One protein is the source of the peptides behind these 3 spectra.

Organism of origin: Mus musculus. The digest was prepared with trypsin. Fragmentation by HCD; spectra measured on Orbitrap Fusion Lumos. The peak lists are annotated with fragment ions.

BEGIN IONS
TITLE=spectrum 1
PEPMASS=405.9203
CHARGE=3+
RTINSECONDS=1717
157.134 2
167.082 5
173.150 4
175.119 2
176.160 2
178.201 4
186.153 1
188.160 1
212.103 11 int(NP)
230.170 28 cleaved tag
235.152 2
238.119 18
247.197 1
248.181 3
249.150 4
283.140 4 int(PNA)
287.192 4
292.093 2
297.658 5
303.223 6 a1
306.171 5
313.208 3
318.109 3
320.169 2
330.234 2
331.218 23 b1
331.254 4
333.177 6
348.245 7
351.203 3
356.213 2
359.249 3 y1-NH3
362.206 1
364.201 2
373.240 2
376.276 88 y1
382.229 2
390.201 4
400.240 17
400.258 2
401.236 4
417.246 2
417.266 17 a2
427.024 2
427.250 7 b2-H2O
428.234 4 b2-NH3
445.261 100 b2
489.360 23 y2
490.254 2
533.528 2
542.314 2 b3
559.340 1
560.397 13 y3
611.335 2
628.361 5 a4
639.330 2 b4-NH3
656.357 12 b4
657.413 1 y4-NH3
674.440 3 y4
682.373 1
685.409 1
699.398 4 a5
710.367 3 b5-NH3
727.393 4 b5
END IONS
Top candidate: (tmt)-TNPNAIK(tmt)
Estimated confidence: near certain

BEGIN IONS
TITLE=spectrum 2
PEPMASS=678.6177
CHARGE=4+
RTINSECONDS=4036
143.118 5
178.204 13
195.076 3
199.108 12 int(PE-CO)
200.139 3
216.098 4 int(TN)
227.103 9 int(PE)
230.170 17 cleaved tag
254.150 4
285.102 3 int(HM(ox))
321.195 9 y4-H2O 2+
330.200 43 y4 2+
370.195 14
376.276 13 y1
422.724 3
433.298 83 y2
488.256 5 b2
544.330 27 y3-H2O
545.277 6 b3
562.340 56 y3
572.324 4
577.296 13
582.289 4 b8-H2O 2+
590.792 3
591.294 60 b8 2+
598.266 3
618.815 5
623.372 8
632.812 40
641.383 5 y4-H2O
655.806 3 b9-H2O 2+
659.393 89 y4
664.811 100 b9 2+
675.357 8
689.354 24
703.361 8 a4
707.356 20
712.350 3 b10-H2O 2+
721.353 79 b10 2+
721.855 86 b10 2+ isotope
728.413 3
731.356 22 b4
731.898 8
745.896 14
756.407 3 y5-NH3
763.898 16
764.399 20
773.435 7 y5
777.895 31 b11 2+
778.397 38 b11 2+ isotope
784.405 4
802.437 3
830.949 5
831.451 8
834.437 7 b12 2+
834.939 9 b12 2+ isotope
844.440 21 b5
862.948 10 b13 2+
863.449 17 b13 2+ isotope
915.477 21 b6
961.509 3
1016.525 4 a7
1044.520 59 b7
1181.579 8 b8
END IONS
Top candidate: (tmt)-EEGWLAEHM(ox)LILGITNPEGK(tmt)
Estimated confidence: near certain

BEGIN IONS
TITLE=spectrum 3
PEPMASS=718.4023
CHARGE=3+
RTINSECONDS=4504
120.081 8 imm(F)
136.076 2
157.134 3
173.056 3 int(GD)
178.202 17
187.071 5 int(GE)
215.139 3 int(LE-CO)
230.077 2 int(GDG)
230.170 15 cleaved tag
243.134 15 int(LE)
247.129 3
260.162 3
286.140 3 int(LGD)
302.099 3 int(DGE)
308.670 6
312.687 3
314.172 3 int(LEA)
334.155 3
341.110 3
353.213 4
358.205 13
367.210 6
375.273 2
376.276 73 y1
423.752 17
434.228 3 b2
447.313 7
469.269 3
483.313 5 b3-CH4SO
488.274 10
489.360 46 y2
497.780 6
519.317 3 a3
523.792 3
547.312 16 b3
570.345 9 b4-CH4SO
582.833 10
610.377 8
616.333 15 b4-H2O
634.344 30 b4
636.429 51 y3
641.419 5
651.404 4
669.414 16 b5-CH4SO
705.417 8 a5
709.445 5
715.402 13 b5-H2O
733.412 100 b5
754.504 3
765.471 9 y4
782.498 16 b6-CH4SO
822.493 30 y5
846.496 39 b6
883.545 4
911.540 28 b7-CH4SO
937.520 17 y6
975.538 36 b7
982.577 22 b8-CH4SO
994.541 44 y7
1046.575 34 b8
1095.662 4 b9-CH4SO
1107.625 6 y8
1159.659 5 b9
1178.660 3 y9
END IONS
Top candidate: (tmt)-M(ox)GISVLEALGDGEFIK(tmt)
Estimated confidence: near certain

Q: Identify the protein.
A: Phosphoenolpyruvate carboxykinase, cytosolic [GTP] (Pck1, Q9Z2V4).

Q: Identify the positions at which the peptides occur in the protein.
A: MGISVLEALGDGEFIK (176-191), EEGWLAEHMLILGITNPEGK (257-276), TNPNAIK (343-349).

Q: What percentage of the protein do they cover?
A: They cover 7% of the protein, 43 of its 622 residues.